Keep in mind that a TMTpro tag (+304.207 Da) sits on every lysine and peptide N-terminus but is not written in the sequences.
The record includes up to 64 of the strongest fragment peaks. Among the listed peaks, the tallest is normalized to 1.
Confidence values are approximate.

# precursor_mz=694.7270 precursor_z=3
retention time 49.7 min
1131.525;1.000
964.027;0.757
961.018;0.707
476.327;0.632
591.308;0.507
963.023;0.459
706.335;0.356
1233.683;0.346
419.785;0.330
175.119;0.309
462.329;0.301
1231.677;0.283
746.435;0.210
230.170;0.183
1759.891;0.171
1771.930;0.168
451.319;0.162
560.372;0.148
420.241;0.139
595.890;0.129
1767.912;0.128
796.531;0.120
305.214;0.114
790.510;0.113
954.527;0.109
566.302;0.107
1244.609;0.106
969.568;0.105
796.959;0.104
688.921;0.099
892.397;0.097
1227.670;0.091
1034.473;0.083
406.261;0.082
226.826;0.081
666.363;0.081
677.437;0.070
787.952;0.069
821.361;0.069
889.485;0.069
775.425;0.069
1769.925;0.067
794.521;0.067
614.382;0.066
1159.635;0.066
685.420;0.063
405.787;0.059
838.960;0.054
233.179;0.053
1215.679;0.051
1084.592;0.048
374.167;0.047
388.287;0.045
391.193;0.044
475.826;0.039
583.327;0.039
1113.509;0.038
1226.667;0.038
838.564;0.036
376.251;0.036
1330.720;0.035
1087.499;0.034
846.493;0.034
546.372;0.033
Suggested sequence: TKIPAAADDTVTDR (confident)
Molecular formula: C77[13C]14H154N20[15N]4O30
Theoretical neutral mass: 2081.1614 Da
Error: -1.1 ppm
Explained intensity: 46%
Backbone bonds with an ion: 12 of 13
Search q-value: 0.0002
Precursor neutral mass: 2081.159 Da
Order taken from the database: T12-D13
Interpreted peaks:
175.119: y1
391.193: y3
591.308: y5
706.335: y6
821.361: y7
892.397: y8
1034.473: y10
1131.525: y11
1244.609: y12
838.960: y13++
406.261: b1
838.564: b2
419.785: b2++
476.327: b3++
560.372: b5++
595.890: b6++
688.921: b8++
746.435: b9++
796.959: b10++
846.493: b11++
954.527: b13++
374.167: y3-NH3
1113.509: y11-H2O
787.952: b10-H2O++
305.214: intact tag

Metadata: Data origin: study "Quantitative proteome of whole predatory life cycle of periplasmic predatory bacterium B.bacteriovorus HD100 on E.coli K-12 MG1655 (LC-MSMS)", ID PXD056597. Sample from Bdellovibrio bacteriovorus HD100. The sample: strain: HD100 and K-12 MG1655; material: cell pellet; genotype: wild type; medium: Ca/HEPES buffer. The peptides come from proteins digested with trypsin. The measurements were made on Orbitrap Fusion Lumos.